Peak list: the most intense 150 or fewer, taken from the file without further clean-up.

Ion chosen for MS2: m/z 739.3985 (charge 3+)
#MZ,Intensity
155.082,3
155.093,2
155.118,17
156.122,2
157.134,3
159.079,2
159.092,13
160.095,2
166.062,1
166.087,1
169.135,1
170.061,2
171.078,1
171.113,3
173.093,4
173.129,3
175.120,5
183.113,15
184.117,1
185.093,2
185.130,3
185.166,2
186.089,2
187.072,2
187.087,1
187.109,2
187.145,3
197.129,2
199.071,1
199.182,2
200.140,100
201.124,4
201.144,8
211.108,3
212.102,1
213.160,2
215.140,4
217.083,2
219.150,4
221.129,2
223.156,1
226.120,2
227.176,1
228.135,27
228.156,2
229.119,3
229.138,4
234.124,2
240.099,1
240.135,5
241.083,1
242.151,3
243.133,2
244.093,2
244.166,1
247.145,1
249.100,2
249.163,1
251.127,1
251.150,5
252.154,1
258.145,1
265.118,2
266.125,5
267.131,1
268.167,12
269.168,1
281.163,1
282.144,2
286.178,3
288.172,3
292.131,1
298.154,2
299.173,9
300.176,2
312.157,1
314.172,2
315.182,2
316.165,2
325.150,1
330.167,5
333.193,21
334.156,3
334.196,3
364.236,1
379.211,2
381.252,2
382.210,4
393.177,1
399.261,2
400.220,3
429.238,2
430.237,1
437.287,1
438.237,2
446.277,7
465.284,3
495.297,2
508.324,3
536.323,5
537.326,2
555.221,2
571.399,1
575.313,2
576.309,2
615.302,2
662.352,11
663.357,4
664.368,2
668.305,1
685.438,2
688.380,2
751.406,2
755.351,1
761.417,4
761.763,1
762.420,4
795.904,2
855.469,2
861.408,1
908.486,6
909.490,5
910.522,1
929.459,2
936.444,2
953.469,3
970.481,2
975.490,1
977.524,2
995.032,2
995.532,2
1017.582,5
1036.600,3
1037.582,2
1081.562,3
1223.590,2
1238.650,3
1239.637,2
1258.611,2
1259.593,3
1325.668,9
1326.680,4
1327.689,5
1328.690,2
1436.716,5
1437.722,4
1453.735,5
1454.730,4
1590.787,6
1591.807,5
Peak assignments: [(333.193, "y2 +WK"), (446.277, "y3 +L"), (575.313, "y4 +E"), (662.352, "y5 +S"), (761.417, "y6 +V"), (908.486, "y7 +F"), (1036.600, "y8 +K"), (576.309, "y9(2+) +D"), (1238.650, "y10 +S"), (1325.668, "y11 +S"), (1453.735, "y12 +Q"), (1590.787, "y13 +H"), (795.904, "y13(2+)"), (995.032, "y17(2+)"), (228.135, "b2 +NI"), (299.173, "b3 +A"), (400.220, "b4 +T"), (315.182, "y2-H2O"), (316.165, "y2-NH3"), (1436.716, "y12-NH3"), (211.108, "b2-NH3"), (281.163, "b3-H2O"), (282.144, "b3-NH3"), (382.210, "b4-H2O"), (495.297, "b5-H2O"), (200.140, "a2"), (155.082, "internal-AT-H2O"), (157.134, "internal-IA-CO"), (173.093, "internal-AT"), (185.130, "internal-IA"), (187.109, "internal-VS"), (187.145, "internal-TL-CO"), (197.129, "internal-TL-H2O"), (199.071, "internal-SE-H2O"), (199.182, "internal-LL-CO"), (215.140, "internal-TL"), (217.083, "internal-SE"), (219.150, "internal-FV-CO"), (223.156, "internal-LH-CO"), (227.176, "internal-LL"), (243.133, "internal-EL"), (247.145, "internal-FV"), (251.150, "internal-LH"), (266.125, "internal-HQ"), (268.167, "internal-IAT-H2O"), (286.178, "internal-IAT"), (312.157, "internal-SEL-H2O"), (330.167, "internal-SEL"), (364.236, "internal-LLH"), (379.211, "internal-LHQ"), (399.261, "internal-IATL"), (429.238, "internal-VSEL"), (465.284, "internal-TLLH"), (159.092, "immonium W"), (160.095, "immonium W iso1"), (201.144, "a2 iso1"), (229.138, "b2 iso1"), (252.154, "internal-LH iso1"), (267.131, "internal-HQ iso1"), (269.168, "internal-IAT-H2O iso1"), (300.176, "b3 iso1"), (334.196, "y2 iso1"), (663.357, "y5 iso1"), (762.420, "y6 iso1"), (909.490, "y7 iso1"), (995.532, "y17(2+) iso1"), (1326.680, "y11 iso1"), (1327.689, "y11 iso2"), (1328.690, "y11 iso3"), (1437.722, "y12-NH3 iso1"), (1454.730, "y12 iso1")]
Peptide matches: {"NIATLLHQSSDKFVSELWK": "near certain"}
PTMs: none; Formula: C101H158N26O30; Intensity explained: 67%; Protein: Myosin-9 (MYH9, P35579); Residues: 595-613; Cleavage: one end was not made by the enzyme; Order taken from the database: N1-I2, W18-K19

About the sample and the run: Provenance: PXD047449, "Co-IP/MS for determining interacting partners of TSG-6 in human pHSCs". Species: Homo sapiens. Digestion protease: trypsin. Fragmentation was carried out by HCD, with Orbitrap Fusion as the instrument.